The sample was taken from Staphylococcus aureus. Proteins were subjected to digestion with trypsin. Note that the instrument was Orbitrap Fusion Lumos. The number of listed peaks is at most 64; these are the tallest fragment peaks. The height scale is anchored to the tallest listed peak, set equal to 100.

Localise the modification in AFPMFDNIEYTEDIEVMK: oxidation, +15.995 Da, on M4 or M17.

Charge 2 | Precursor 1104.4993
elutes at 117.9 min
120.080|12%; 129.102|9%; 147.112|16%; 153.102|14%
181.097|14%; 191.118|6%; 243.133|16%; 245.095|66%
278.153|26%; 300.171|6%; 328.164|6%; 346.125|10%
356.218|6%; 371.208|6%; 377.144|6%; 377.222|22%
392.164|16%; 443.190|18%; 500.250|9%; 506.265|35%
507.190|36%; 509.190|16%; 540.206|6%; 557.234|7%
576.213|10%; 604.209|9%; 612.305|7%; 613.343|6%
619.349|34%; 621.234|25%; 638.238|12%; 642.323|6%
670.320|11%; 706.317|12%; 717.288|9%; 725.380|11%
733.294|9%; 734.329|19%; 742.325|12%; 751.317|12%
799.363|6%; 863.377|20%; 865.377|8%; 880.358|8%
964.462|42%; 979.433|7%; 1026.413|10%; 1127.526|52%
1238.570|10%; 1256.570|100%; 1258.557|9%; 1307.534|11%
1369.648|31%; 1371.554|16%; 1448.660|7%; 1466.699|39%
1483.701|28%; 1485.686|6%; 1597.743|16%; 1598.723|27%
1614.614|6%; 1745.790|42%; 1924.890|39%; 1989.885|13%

The modification is assigned to M4: AFPM[Oxidation]FDNIEYTEDIEVMK. Take y9 at 1127.526, y10 at 1256.570 and y14 at 1745.790: this evidence fits M4 and not M17.

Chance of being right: 99%
Fragment matches: 147.112 is y1, 278.153 is y2, 377.222 is y3, 506.265 is y4, 619.349 is y5, 964.462 is y8, 1127.526 is y9, 1256.570 is y10, 1369.648 is y11, 1483.701 is y12, 1598.723 is y13, 1745.790 is y14, 1989.885 is y16, 129.102 is y1-18, 1238.570 is y10-18, 191.118 is a2, 243.133 is internal IE, 245.095 is internal PM[Oxidation], 346.125 is internal TED, 377.144 is internal FDN, 392.164 is internal FPM[Oxidation], 507.190 is internal PM[Oxidation]FD, 509.190 is internal YTED, 621.234 is internal PM[Oxidation]FDN, 120.080 is Imm-F